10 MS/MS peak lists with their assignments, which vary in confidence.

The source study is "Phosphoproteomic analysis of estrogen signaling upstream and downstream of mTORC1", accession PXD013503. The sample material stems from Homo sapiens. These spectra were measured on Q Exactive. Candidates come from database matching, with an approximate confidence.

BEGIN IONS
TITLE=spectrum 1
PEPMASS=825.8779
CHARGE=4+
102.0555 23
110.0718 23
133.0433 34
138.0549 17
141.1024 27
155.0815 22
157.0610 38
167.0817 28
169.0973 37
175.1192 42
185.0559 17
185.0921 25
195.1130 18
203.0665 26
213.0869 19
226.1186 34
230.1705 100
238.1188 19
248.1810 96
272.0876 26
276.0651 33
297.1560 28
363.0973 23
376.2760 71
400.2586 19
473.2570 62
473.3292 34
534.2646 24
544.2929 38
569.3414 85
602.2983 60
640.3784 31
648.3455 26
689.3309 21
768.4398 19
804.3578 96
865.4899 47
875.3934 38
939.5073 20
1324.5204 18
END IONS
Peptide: none found
Measured neutral mass: 3299.482 Da

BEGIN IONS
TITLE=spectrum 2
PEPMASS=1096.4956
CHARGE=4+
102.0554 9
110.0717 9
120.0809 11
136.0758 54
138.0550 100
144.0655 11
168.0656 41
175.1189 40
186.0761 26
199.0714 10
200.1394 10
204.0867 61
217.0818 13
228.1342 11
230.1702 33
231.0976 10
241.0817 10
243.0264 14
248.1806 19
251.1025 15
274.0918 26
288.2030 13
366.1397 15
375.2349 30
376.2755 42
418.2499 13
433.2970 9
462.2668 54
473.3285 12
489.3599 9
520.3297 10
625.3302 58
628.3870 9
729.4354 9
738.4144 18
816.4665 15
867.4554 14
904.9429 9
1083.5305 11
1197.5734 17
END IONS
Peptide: no peptide assigned
Measured neutral mass: 4381.953 Da

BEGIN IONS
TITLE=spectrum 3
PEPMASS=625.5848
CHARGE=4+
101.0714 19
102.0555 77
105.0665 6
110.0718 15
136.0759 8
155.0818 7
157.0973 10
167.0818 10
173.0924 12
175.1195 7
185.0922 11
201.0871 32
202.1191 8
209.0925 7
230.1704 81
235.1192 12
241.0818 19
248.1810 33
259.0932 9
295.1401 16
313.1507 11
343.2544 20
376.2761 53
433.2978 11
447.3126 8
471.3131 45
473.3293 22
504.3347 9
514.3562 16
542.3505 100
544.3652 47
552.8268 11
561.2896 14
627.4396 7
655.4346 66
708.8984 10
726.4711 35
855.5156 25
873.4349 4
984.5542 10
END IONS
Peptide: unassigned
Measured neutral mass: 2498.310 Da

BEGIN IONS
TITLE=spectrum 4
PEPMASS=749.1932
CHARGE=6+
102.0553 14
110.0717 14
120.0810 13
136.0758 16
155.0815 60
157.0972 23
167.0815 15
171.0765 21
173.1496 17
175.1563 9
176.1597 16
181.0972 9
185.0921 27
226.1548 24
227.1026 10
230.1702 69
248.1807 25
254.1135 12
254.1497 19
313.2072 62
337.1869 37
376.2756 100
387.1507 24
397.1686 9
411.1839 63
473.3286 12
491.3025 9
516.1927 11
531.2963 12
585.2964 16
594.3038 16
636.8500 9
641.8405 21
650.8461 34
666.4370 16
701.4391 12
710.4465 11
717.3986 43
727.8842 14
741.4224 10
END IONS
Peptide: unassigned
Measured neutral mass: 4489.116 Da

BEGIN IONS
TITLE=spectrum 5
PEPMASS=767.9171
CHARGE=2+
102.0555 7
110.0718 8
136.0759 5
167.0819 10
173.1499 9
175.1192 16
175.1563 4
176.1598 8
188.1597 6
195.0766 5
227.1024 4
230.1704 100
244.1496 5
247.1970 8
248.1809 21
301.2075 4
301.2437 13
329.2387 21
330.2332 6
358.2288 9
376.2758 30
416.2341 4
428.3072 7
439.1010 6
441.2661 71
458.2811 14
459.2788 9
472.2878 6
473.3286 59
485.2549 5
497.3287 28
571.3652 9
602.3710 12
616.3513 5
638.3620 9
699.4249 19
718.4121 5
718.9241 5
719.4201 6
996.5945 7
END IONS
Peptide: (tmt)-QT(ph)PSLPEPK(tmt) - 98%
Mods: a TMT 6/10/11-plex tag on the N-terminus, phosphorylation on T2 and a TMT 6/10/11-plex tag on K9
Protein match: Tight junction protein 1 (TJP1, Q07157)
Organism: Homo sapiens
Measured neutral mass: 1533.820 Da
Fragment ions: 102.0555 E immonium, 230.1704 whole tag, 330.2332 a1, 358.2288 b1, 376.2758 y1, 441.2661 b2-H3PO4, 473.3286 y2, 602.3710 y3, 699.4249 y4, 718.9241 p-H3PO4^2, 719.4201 p-H3PO4^2 iso1, 996.5945 y7

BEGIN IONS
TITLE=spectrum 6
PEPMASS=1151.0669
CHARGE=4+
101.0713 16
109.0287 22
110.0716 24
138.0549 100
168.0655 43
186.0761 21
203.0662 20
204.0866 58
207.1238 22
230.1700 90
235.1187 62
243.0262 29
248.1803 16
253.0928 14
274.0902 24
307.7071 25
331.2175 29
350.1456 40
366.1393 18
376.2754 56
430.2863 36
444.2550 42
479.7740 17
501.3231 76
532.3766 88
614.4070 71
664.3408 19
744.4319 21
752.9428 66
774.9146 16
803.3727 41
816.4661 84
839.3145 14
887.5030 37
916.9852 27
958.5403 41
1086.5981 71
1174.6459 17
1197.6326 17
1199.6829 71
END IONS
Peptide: no reliable match
Measured neutral mass: 4600.238 Da

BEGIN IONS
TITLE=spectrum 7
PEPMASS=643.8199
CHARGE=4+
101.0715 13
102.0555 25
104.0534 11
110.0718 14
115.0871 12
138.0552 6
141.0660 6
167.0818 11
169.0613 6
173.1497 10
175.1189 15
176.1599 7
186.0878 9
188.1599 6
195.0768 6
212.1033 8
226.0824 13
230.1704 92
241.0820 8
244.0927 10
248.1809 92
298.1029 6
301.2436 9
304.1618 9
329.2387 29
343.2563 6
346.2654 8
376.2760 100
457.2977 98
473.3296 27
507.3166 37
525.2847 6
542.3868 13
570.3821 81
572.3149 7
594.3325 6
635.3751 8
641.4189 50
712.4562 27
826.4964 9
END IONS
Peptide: (tmt)-VQIAANEET(ph)QEREEQMK(tmt) with an M+1 precursor - 99%
Mods: a TMT 6/10/11-plex tag on the N-terminus, phosphorylation on T9 and a TMT 6/10/11-plex tag on K17
Protein match: Nuclear autoantigenic sperm protein (NASP, P49321)
Organism: Homo sapiens
Measured neutral mass: 2571.250 Da (M+1 peak)
Fragment ions: 101.0715 Q immonium, 102.0555 E immonium, 104.0534 M immonium, 186.0878 internal AN, 226.0824 internal NE-H2O, 230.1704 whole tag, 244.0927 internal NE, 301.2436 a1, 329.2387 b1, 376.2760 y1, 457.2977 b2, 507.3166 y2, 525.2847 y6^2, 542.3868 a3, 570.3821 b3, 635.3751 y3, 641.4189 b4, 712.4562 b5, 826.4964 b6

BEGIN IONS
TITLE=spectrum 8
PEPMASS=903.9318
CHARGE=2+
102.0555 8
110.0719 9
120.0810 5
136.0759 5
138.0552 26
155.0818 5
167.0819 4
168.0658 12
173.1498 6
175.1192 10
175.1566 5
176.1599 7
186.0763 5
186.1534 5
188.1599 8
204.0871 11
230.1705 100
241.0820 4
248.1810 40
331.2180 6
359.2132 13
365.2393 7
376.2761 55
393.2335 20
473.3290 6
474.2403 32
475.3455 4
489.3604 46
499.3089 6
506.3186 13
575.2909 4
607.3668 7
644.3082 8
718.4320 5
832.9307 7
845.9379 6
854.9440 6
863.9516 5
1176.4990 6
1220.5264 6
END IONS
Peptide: (tmt)-EDTS(ph)FAENDIK(tmt) - 95%
Mods: a TMT 6/10/11-plex tag on the N-terminus, phosphorylation on S4 and a TMT 6/10/11-plex tag on K11
Protein match: Breast cancer type 1 susceptibility protein (BRCA1, P38398)
Organism: Homo sapiens
Measured neutral mass: 1805.849 Da
Fragment ions: 102.0555 E immonium, 120.0810 F immonium, 230.1705 whole tag, 331.2180 a1, 359.2132 b1, 376.2761 y1, 474.2403 b2, 489.3604 y2, 575.2909 b3, 644.3082 b4-H3PO4, 718.4320 y4, 854.9440 p-H3PO4^2, 1220.5264 b9-H3PO4

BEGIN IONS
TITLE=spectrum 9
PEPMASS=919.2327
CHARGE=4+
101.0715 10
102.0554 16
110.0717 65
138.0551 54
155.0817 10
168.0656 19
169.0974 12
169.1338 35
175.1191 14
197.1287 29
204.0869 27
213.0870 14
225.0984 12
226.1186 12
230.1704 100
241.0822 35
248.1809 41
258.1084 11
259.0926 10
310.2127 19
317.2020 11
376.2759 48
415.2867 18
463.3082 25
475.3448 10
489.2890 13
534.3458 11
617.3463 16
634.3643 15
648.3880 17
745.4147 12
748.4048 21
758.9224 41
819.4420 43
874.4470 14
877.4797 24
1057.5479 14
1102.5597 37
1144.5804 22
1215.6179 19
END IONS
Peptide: no confident match
Measured neutral mass: 3672.902 Da

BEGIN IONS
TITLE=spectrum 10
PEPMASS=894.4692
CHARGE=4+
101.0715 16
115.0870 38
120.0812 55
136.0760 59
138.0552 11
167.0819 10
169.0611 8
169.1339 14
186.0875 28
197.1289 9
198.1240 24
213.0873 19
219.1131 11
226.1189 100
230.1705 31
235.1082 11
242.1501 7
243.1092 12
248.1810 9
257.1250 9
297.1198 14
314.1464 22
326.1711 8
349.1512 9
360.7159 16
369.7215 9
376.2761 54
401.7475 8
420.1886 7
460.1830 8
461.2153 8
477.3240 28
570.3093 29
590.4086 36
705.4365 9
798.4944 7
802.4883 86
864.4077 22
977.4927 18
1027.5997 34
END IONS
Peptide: unknown
Measured neutral mass: 3573.848 Da